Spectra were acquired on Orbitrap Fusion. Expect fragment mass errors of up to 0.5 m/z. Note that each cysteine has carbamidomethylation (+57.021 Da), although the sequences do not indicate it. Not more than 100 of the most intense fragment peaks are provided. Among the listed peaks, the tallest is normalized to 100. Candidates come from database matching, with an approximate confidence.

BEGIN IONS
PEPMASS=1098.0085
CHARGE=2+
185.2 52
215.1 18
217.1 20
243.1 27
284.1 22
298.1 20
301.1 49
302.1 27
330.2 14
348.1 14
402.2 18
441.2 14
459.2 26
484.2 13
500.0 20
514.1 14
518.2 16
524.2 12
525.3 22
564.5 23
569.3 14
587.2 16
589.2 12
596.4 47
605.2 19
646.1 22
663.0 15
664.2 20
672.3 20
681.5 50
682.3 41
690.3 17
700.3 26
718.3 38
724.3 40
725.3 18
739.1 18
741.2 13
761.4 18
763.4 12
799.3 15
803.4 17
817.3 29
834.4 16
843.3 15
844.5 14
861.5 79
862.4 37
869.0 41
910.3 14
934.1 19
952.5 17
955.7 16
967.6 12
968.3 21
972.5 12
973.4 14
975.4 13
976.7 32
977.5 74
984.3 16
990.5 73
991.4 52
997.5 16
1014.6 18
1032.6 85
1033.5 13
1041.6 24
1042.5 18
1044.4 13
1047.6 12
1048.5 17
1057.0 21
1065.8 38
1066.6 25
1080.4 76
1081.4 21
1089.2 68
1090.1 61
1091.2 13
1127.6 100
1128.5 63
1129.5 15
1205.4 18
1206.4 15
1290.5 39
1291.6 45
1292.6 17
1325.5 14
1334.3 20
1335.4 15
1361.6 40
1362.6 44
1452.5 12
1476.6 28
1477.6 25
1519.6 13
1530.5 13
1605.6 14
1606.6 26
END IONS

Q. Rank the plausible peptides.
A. LESEMEDAYHEHQANLLR(+10.01)
Confidence in the match: 99%

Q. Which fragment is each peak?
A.
185.2: y1
215.1: a2
243.1: b2
298.1: y2
330.2: b3
441.2: b4-H2O
459.2: b4
525.3: y4
564.5: y9++
596.4: y5
681.5: y11++
724.3: y6
725.3: y6 iso1
803.4: y13++
834.4: b7
861.5: y7
862.4: y7 iso1
869.0: y14++
972.5: y8-H2O
973.4: y8-NH3
976.7: y16++
990.5: y8
991.4: y8 iso1
1041.6: y17++
1089.2: p-H2O++
1127.6: y9
1128.5: y9 iso1
1205.4: b10
1206.4: b10 iso1
1290.5: y10
1334.3: b11
1335.4: b11 iso1
1361.6: y11
1476.6: y12
1477.6: y12 iso1
1605.6: y13

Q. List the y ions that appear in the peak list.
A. y1, y2, y4, y5, y6, y7, y8, y9, y10, y11, y12, y13, y14, y16 and y17.

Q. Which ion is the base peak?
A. Identity of m/z 1127.6: y9 - the last 9 residues (HEHQANLLR), charge 1+.

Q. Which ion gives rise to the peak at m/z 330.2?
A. m/z 330.2 is due to b3, that is, the first 3 residues (LES), charge 1+.

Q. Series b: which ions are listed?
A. b2, b3, b4, b7, b10 and b11.